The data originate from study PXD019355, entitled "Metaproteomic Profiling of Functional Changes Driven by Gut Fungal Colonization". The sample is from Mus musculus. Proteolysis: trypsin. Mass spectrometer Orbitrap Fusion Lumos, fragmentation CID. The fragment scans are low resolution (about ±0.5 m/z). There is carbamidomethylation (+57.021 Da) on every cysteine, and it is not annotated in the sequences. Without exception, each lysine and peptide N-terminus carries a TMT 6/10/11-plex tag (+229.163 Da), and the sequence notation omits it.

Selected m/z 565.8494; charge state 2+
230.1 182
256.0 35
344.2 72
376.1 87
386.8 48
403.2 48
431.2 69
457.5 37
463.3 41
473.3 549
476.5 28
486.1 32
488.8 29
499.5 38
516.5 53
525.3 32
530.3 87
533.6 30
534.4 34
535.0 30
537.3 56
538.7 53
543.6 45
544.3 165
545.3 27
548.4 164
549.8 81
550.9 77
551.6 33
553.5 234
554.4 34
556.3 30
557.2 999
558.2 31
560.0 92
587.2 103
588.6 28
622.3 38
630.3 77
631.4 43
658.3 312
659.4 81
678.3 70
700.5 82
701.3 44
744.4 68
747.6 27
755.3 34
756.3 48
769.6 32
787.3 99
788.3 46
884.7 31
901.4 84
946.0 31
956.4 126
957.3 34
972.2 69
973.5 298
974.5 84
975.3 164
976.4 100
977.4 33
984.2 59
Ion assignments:
376.1	y1 +K
473.3	y2 +P
530.3	y3 +G
587.2	y4 +G
787.3	y6 +IS
344.2	b1 +N
544.3	b3 +IS
658.3	b5 +GG
755.3	b6 +P
557.2	precursor-H2O²⁺
545.3	b3+i
659.4	b5+i
788.3	y6+i
Rank 1: NISGGPK, 70%; else NGGSIPK, 25%